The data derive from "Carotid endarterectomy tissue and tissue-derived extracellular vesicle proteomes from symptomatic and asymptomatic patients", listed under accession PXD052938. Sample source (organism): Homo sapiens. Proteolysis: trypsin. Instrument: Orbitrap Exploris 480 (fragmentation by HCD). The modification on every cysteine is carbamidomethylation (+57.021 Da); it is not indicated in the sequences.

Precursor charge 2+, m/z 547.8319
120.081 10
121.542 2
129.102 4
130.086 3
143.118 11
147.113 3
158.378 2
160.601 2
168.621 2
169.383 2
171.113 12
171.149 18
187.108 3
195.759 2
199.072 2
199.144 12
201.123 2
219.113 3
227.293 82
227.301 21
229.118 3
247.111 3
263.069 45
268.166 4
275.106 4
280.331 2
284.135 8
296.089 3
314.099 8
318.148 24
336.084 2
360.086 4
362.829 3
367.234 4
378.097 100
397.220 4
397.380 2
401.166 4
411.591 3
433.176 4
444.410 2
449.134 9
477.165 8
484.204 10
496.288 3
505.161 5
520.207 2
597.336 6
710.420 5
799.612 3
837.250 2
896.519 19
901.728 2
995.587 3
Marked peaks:
284.14 y2
397.22 y3
496.29 y4
597.34 y5
710.42 y6
896.52 y8
995.59 y9
199.14 b2
268.17 b3-H2O
367.23 b4-H2O
171.15 a2
Assignment: VVSVLTVLHQ
Confidence: secure
Formula: C50H87N13O14
Calculated mass: 1093.6495 Da
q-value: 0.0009
Precursor neutral mass: 1093.649 Da
Termini: one end was not made by the enzyme
Residues whose order the peaks leave open: S3-V4, H9-Q10